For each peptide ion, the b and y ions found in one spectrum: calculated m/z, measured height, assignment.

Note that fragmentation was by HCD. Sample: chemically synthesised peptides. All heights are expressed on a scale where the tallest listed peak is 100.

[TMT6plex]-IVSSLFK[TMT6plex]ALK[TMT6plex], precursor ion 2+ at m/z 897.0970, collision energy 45
(343.254 100.0) = b1+
(376.276 45.0) = y1+
(442.323 45.0) = b2+
(489.360 22.0) = y2+
(529.355 31.0) = b3+
(532.865 3.0) = y5++
(560.397 28.0) = y3+
(589.407 2.0) = y6++
(616.387 48.0) = b4+
(617.402 14.0) = b7++
(652.921 2.0) = b8++
(729.471 37.0) = b5+
(876.539 23.0) = b6+
(917.655 12.0) = y4+
(1064.723 8.0) = y5+
(1177.807 3.0) = y6+
(1233.797 13.0) = b7+
(1264.839 3.0) = y7+
(1304.834 6.0) = b8+
(1351.871 7.0) = y8+
(1450.940 3.0) = y9+

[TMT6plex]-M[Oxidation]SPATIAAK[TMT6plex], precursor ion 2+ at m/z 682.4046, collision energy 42
(376.276 95.0) = y1+
(377.206 36.0) = b1+
(447.313 84.0) = y2+
(464.238 15.0) = b2+
(518.350 100.0) = y3+
(631.434 45.0) = y4+
(632.328 3.0) = b4+
(732.482 27.0) = y5+
(803.519 12.0) = y6+
(846.459 3.0) = b6+
(900.572 74.0) = y7+
(917.496 3.0) = b7+
(987.604 22.0) = y8+

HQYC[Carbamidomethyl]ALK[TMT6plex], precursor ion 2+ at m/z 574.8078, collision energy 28
(266.125 80.0) = b2+
(376.276 32.0) = y1+
(429.188 13.0) = b3+
(489.360 16.0) = y2+
(506.278 16.0) = y6++
(560.397 19.0) = y3+
(589.219 5.0) = b4+
(720.428 33.0) = y4+
(773.340 8.0) = b6+
(883.491 100.0) = y5+
(1011.549 13.0) = y6+

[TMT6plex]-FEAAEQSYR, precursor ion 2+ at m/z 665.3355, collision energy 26
(175.119 100.0) = y1+
(338.182 13.0) = y2+
(377.239 47.0) = b1+
(425.214 8.0) = y3+
(506.281 59.0) = b2+
(553.273 69.0) = y4+
(577.318 21.0) = b3+
(648.355 26.0) = b4+
(682.315 12.0) = y5+
(753.353 13.0) = y6+
(777.398 70.0) = b5+
(824.390 35.0) = y7+
(905.457 15.0) = b6+
(953.432 28.0) = y8+
(992.489 23.0) = b7+
(1155.552 15.0) = b8+

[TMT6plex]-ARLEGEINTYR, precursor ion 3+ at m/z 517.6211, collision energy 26
(175.119 100.0) = y1+
(350.221 33.3) = b4++
(443.253 66.7) = b6++
(553.273 33.3) = y4+
(556.817 33.3) = b8++
(607.341 66.7) = b9++
(666.357 33.3) = y5+
(688.872 33.3) = b10++
(852.421 33.3) = y7+

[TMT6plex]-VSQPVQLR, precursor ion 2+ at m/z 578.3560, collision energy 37
(175.119 60.0) = y1+
(288.203 7.0) = y2+
(329.239 36.0) = b1+
(416.271 22.0) = b2+
(515.330 3.0) = y4+
(544.329 100.0) = b3+
(612.383 32.0) = y5+
(641.382 7.0) = b4+
(740.441 47.0) = y6+
(827.473 66.0) = y7+
(868.509 30.0) = b6+
(981.593 12.0) = b7+

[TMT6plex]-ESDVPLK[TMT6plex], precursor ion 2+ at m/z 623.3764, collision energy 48
(359.213 17.0) = b1+
(376.276 33.0) = y1+
(446.245 9.0) = b2+
(489.360 6.0) = y2+
(561.272 100.0) = b3+
(586.413 30.0) = y3+
(660.340 9.0) = b4+
(685.481 4.0) = y4+
(757.393 2.0) = b5+

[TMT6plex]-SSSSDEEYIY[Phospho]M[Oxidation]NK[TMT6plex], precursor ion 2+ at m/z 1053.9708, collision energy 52
(317.202 40.0) = b1+
(376.276 18.0) = y1+
(404.234 35.0) = b2+
(490.319 11.0) = y2+
(491.266 21.0) = b3+
(578.298 14.0) = b4+
(693.325 100.0) = b5+
(822.368 33.0) = b6+
(951.410 32.0) = b7+
(1114.474 7.0) = b8+

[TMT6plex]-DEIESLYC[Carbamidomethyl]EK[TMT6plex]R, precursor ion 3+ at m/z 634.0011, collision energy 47
(175.119 63.0) = y1+
(266.692 20.0) = y2++
(331.213 4.0) = y3++
(345.197 59.0) = b1+
(474.240 100.0) = b2+
(532.377 10.0) = y2+
(587.324 48.0) = b3+
(592.818 8.0) = y7++
(713.882 4.0) = y9++
(716.366 57.0) = b4+
(778.403 3.0) = y10++
(803.398 48.0) = b5+
(821.450 5.0) = y4+
(916.482 10.0) = b6+
(984.513 5.0) = y5+
(1184.630 6.0) = y7+
(1313.672 5.0) = y8+

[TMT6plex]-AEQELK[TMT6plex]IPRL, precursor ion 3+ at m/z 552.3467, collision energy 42
(132.102 2.0) = y1+
(288.203 2.0) = y2+
(301.207 22.0) = b1+
(385.256 29.0) = y3+
(428.303 18.0) = y5++
(430.250 29.0) = b2+
(484.845 15.0) = y6++
(498.340 9.0) = y4+
(549.366 3.0) = y7++
(558.308 23.0) = b3+
(579.350 100.0) = b6++
(613.395 11.0) = y8++
(635.892 26.0) = b7++
(677.916 10.0) = y9++
(684.419 9.0) = b8++
(687.351 31.0) = b4+
(800.435 10.0) = b5+
(855.598 4.0) = y5+
(968.682 2.0) = y6+
(1097.724 1.0) = y7+
(1225.783 1.0) = y8+

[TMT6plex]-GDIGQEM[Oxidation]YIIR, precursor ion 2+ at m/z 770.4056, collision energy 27
(175.119 65.0) = y1+
(287.192 11.0) = b1+
(288.203 15.0) = y2+
(402.219 100.0) = b2+
(515.303 22.0) = b3+
(564.350 8.0) = y4+
(572.324 6.0) = b4+
(700.383 15.0) = b5+
(711.386 19.0) = y5+
(829.425 32.0) = b6+
(976.461 11.0) = b7+
(1025.508 10.0) = y8+
(1138.593 19.0) = y9+
(1252.608 10.0) = b9+
(1253.620 16.0) = y10+

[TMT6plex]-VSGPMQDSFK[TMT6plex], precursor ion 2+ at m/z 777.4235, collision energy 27
(329.239 96.0) = b1+
(376.276 35.0) = y1+
(416.271 40.0) = b2+
(473.292 27.0) = b3+
(523.344 11.0) = y2+
(541.281 4.0) = y7++
(569.792 1.0) = y8++
(570.345 1.0) = b4+
(610.376 100.0) = y3+
(613.308 9.0) = y9++
(701.385 10.0) = b5+
(725.403 16.0) = y4+
(829.444 11.0) = b6+
(853.462 8.0) = y5+
(944.471 50.0) = b7+
(984.502 1.0) = y6+
(1031.503 4.0) = b8+
(1081.555 13.0) = y7+
(1138.576 14.0) = y8+
(1178.571 5.0) = b9+
(1225.608 32.0) = y9+

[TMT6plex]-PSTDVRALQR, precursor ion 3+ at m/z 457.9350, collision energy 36
(175.119 13.0) = y1+
(303.178 2.0) = y2+
(322.204 2.0) = y5++
(371.738 100.0) = y6++
(414.255 3.0) = b2+
(416.262 3.0) = y3+
(443.253 2.0) = b6++
(478.772 1.0) = b7++
(487.299 12.0) = y4+
(515.303 3.0) = b3+
(535.314 2.0) = b8++
(599.343 3.0) = b9++
(630.330 46.0) = b4+